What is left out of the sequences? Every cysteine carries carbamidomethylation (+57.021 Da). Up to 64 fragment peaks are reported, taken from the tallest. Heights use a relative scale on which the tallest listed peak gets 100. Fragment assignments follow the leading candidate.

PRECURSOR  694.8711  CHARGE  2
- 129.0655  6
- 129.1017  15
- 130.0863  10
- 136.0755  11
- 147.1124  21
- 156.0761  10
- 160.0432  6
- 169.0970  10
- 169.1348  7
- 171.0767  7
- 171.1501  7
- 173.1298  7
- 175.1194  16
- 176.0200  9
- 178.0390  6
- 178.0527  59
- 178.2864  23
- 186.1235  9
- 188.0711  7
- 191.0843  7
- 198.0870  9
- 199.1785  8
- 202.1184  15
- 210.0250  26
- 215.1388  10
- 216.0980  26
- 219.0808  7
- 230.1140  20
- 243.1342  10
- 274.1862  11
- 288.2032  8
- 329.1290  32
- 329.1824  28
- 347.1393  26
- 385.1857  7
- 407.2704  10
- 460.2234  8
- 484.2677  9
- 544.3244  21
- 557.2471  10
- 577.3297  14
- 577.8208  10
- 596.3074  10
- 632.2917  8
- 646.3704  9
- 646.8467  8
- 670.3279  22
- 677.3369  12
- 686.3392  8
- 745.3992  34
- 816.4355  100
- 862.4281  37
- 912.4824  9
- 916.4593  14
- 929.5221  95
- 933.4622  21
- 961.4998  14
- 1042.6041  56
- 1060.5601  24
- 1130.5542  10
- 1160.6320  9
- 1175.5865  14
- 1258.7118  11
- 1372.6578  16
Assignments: 129.1017 -> y1-H2O | 130.0863 -> y1-NH3 | 147.1124 -> y1 | 191.0843 -> a2 | 198.0870 -> int. SQ-H2O | 216.0980 -> int. SQ | 219.0808 -> b2 | 329.1290 -> b3-H2O | 329.1824 -> int. SQL | 347.1393 -> b3 | 407.2704 -> y3 | 460.2234 -> b4 | 544.3244 -> y4 | 745.3992 -> y6 | 816.4355 -> y7 | 929.5221 -> y8 | 1042.6041 -> y9
Match: MSQLLASNHFLK
How sure: almost certain
Also possible: n/a
Explained intensity: 45%; Cleavages seen: 8 of 11; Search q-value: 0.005; From protein: HEAT repeat-containing protein 1 (Heatr1, G3X9B1); Position in protein: 1520-1531; Protein's organism: Mus musculus; Peptide ends: one end was not made by the enzyme

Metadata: Species of origin: Mus musculus. The sample: strain: EGFP-SSC cell line; material: spermatogonial stem cell lysate; treatment: H3S10ph peptide bait; time: 48 h differentiation co-culture; extract: biotin-streptavidin peptide pull-down, on-bead digest. The digesting enzyme was trypsin. Run on Orbitrap Fusion Lumos. Charge deconvolution was applied to those fragments whose charge was readable.